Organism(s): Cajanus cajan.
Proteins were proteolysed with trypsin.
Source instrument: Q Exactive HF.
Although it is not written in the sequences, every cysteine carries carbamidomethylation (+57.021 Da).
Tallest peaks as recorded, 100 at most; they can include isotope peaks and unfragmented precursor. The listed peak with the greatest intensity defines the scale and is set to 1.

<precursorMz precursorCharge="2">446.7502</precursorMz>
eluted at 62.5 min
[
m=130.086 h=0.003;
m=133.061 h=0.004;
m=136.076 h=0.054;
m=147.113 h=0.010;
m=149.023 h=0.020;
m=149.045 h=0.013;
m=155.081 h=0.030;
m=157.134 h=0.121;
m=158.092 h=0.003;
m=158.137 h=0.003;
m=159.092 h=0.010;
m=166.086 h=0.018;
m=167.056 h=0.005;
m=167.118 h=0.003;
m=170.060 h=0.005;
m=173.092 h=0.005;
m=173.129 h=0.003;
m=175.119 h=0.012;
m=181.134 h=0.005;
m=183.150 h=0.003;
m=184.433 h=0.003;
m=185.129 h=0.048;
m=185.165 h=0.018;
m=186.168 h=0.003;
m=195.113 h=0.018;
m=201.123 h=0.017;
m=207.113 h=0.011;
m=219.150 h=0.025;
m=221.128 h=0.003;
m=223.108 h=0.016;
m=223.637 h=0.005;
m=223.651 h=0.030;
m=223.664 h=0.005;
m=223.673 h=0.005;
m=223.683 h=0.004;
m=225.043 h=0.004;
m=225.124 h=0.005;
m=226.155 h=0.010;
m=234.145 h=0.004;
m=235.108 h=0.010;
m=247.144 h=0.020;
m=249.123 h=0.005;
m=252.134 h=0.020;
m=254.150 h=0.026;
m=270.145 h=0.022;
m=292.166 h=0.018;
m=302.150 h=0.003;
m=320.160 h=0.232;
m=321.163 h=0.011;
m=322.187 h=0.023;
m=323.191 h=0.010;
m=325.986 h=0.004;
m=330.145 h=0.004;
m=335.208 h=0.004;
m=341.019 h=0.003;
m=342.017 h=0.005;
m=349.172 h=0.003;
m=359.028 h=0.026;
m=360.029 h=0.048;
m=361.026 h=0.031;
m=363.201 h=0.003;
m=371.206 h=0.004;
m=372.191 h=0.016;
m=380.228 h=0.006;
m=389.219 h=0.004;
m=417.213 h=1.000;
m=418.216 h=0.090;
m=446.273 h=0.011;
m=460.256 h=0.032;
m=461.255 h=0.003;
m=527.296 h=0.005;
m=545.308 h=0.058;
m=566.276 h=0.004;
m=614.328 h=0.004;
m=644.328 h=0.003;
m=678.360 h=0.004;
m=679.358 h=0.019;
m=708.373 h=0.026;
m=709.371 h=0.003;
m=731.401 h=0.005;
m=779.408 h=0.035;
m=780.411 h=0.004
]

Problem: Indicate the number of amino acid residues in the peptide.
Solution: Residue count: 8.

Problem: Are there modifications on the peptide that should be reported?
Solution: No, none to report.

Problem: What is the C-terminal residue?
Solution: Phenylalanine (F).

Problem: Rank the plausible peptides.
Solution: IAYKPPGF
Estimated probability: 0.99

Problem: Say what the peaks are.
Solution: 417.213 y4, 320.160 y3, 157.134 a2, 418.216 y4 isotope, 545.308 y5, 136.076 imm. Y, 185.129 b2, 779.408 y7, 460.256 internal-AYKP, 155.081 internal-PG, 708.373 y6, 252.134 internal-PPG, 292.166 internal-YK, 166.086 y1, 195.113 internal-PP, 223.108 y2, 207.113 internal-AY-CO, 321.163 y3 isotope, 235.108 internal-AY, 226.155 internal-KP, 380.228 internal-KPPG, 389.219 internal-YKP, 780.411 y7 isotope, 167.118 b2-H2O, 363.201 internal-AYK, 461.255 internal-AYKP isotope, 302.150 y3-H2O, 158.137 a2 isotope, 709.371 y6 isotope

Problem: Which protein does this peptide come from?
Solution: Ribulose bisphosphate carboxylase small subunit, chloroplastic (RBCS, A0A151SXE5), residues 165 to 172.

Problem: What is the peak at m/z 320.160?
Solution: m/z 320.160: y3, the last 3 residues (PGF), charge 1+.

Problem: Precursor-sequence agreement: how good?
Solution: The m/z calculates to 446.7500, so the error is +0.5 ppm.